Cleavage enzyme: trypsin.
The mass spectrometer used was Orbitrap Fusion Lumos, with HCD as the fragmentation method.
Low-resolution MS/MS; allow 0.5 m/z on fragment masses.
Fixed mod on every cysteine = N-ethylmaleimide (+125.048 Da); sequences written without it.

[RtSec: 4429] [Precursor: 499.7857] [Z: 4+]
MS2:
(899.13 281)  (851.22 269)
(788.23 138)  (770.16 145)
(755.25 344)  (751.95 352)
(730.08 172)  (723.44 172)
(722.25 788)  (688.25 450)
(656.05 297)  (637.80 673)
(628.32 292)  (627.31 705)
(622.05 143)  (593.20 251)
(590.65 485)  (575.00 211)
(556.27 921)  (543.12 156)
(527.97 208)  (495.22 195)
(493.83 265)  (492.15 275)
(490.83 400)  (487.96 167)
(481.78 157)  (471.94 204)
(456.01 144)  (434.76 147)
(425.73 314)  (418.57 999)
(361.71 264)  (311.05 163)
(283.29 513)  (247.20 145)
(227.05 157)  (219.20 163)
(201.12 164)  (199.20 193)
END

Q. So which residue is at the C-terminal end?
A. Lysine, K.

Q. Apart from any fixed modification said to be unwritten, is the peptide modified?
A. The answer is no.

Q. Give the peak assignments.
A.
ion	m/z
y(5)	543.12
y(6) +I	656.05
y(7) +V	755.25
y(8)++ +I	434.76
y(9)++ +D	492.15
y(10)++ +A	527.97
y(11)++ +G	556.27
y(12)++ +Y	637.80
y(12)+++	425.73
y(16)+++	590.65
b(2) +LI	227.05
b(5) +RPI	593.20
b(6) +E	722.25
b(6)++	361.71
b(8)++ +YG	471.94
prec-H2O++++	495.22
b(6) M+1	723.44

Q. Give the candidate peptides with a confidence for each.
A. LIRPIEYGADIVIHSATK [99%]

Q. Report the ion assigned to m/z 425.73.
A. m/z 425.73 = y(12)+++; the last 12 residues (YGADIVIHSATK), charge 3+.

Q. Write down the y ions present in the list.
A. y5, y6, y7, y8, y9, y10, y11, y12 and y16.

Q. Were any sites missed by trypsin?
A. Missed cleavages: none.

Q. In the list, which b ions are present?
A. b2, b5, b6 and b8.